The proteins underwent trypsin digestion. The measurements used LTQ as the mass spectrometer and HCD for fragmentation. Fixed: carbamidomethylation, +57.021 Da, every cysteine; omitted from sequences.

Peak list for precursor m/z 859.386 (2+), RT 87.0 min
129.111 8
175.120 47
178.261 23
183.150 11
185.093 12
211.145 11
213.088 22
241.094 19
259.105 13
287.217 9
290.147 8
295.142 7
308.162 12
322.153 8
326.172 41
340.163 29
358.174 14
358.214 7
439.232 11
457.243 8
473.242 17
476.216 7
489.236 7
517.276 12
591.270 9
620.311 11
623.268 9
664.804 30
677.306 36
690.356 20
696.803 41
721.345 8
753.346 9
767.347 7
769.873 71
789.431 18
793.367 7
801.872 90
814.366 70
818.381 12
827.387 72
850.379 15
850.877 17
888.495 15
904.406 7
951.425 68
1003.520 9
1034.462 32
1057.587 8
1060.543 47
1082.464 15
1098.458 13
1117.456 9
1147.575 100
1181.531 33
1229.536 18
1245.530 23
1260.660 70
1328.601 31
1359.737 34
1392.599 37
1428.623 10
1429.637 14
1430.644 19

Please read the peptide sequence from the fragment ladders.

The precursor is at m/z 859.386, its charge is 2+, and its neutral mass is 1716.757 Da.

y series, reading in from the C-terminus, initial value water plus a proton (19.018):
y1 175.120: +156.102 = R
y2 290.147: +115.027 = D
y4 517.276: +227.129 = a gap that fits A + R, or L/I + N, or Q + V (order open)
y5 677.306: +160.030 = C(+57.02)
y6 814.366: +137.060 = H
y7 951.425: +137.059 = H
y8 1098.458: +147.033 = M(+15.99)
y9 1245.530: +147.072 = F
y10 1392.599: +147.069 = F
What remains between the final y ion and the whole peptide (MH+)? 325.17 = residues not identified by this step

Series: b; read from: N-terminus; start: a proton (1.007):
b2 213.088: +212.081 = a gap that fits D + P (order open)
b3 326.172: +113.084 = L/I
b4 473.242: +147.070 = F
b5 620.311: +147.069 = F
b6 767.347: +147.036 = M(+15.99)
b7 904.406: +137.059 = H
b? 1428.623: +524.217 = residues not identified by this step
Final b -> MH+ less water: 271.13 = a gap that fits D + R (order open)

Together the steps give [gap 212.081]LFFM(ox)HHC[gap 227.129]DR, with each open stretch written as its mass. Any L could be I.

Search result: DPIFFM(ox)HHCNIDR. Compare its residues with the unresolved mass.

DP accounts for the 212.081 gap (calc. 212.080).
NI accounts for the 227.129 gap (calc. 227.127).
Its calculated mass is 1716.750 Da, and the precursor gives 1716.757.

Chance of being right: 0.99
Annotated peaks:
175.12: y1+
183.15: int PI-CO
185.09: a2+
211.15: int PI
213.09: b2+
290.15: y2+
308.16: b3-H2O+
326.17: b3+
358.21: int PIF
473.24: b4+
476.22: y7++
517.28: y4+
591.27: y9-CH4SO++
620.31: b5+
623.27: y9++
664.80: y10-CH4SO++
677.31: y5+
696.80: y10++
721.35: y11-CH4SO++
753.35: y11++
767.35: b6+
769.87: y12-CH4SO++
801.87: y12++
814.37: y6+
827.39: parent-CH4SO++
850.38: parent-H2O++
850.88: parent-NH3++
904.41: b7+
951.43: y7+
1034.46: y8-CH4SO+
1098.46: y8+
1181.53: y9-CH4SO+
1245.53: y9+
1328.60: y10-CH4SO+
1392.60: y10+
1428.62: b11+
1429.64: b11+ isotope
1430.64: b11+ 2nd isotope